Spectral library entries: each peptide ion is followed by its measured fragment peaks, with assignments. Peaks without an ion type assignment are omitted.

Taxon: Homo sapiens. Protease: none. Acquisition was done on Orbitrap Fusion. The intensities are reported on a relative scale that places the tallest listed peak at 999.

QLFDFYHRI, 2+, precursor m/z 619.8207
86.095 16 L/I immonium
110.071 20 H immonium
120.081 63 F immonium
136.076 12 Y immonium
214.155 37 a2
224.140 15 b2-H2O
288.204 13 y2
425.263 29 y3
486.235 14 b4-H2O
487.219 13 b4-NH3
504.241 10 b4
588.326 29 y4
735.395 57 y5
850.421 59 y6
997.490 130 y7
1107.538 57 b8
1238.633 999 precursor
Est. probability: 99%

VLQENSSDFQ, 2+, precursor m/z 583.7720
84.043 168 E-H2O immonium
86.096 98 L/I immonium
101.071 168 Q immonium
102.055 75 E immonium
120.080 437 F immonium
130.049 506 y1-NH3
147.076 999 y1
185.164 150 a2
213.160 97 b2
242.151 74 internal-LQ
277.118 114 y2-NH3
294.145 277 y2
341.219 113 b3
409.173 149 y3
470.261 113 b4
496.203 160 y4
574.766 207 precursor-H2O++
671.336 109 b6
697.278 131 y6
873.397 657 b8
1003.439 251 b9-NH3
1020.464 906 b9
Est. probability: 99%

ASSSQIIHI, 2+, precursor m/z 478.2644
86.096 893 L/I immonium
101.071 133 Q immonium
110.071 402 H immonium
131.082 300 a2
159.076 371 b2
251.150 192 y2-H2O
269.161 713 y2
382.245 278 y3
399.231 221 y7++
495.329 282 y4
623.388 213 y5
710.419 447 y6
779.441 823 y7-H2O
797.452 999 y7
884.482 304 y8
Est. probability: 99%